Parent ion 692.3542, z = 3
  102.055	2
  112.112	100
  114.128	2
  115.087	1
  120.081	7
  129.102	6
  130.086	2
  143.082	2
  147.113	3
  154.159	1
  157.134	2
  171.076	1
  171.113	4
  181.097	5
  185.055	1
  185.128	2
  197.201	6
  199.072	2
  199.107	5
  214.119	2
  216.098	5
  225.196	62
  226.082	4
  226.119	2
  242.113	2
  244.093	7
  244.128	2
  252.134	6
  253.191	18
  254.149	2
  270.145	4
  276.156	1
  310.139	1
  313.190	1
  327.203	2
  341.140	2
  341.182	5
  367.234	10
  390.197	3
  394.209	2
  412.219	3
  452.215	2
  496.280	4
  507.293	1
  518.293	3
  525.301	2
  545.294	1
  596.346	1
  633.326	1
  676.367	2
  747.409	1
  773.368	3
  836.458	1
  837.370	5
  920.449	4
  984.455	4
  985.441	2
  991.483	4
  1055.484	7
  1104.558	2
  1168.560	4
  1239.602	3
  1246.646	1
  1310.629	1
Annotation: 147.113 y1 +K, 276.156 y2 +E, 390.197 y3 +N, 518.293 y4 +K, 633.326 y5 +D, 837.370 y7 +GM[Oxidation], 984.455 y8 +F, 1055.484 y9 +A, 1168.560 y10 +L, 1239.602 y11 +A, 1310.629 y12 +A, 253.191 b2 +[Delta:H(2)C(2)]-II, 367.234 b3 +N, 496.280 b4 +E, 836.458 b8, 129.102 y1-H2O, 130.086 y1-NH3, 920.449 y8-CH4SO, 991.483 y9-CH4SO, 1246.646 y12-CH4SO, 676.367 b6-H2O, 747.409 b7-H2O, 112.112 a1, 225.196 a2, 115.087 internal-AA-CO, 143.082 internal-AA, 157.134 internal-AL-CO, 171.113 internal-PT-CO, 181.097 internal-PT-H2O, 185.128 internal-AL, 199.107 internal-PT, 214.119 internal-AAA, 216.098 internal-NE-CO, 226.082 internal-NE-H2O, 244.093 internal-NE, 244.128 internal-DK, 252.134 internal-PTA-H2O, 270.145 internal-PTA, 327.203 internal-AAAL, 341.182 internal-PTAA, 412.219 internal-PTAAA, 525.301 internal-PTAAAL, 102.055 imm(E), 120.081 imm(F)
Interpretation: [Delta:H(2)C(2)]-IINEPTAAALAFGM[Oxidation]DKNEK
Probability: 90%
PTMs: an acetaldehyde adduct on the N-terminus and oxidation on M14; Explained intensity: 89%; Cleavages seen: 14 of 18; From protein: Chaperone protein DnaK (dnaK, Q0K757); Residues: 168-186; Measured neutral mass: 2074.041 Da

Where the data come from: Biological source: Cupriavidus necator H16. Experimental condition: strain: Re2058/pCB113 (derived from H16); material: promoter pull-down eluate from crude protein extract; medium: mineral salts medium with canola oil and urea; treatment: promoter DNA pull-down. The peptides result from digestion with trypsin. Data were collected on Q Exactive HF. Processing: isotope clusters collapsed and converted to charge 1; other peaks left as measured.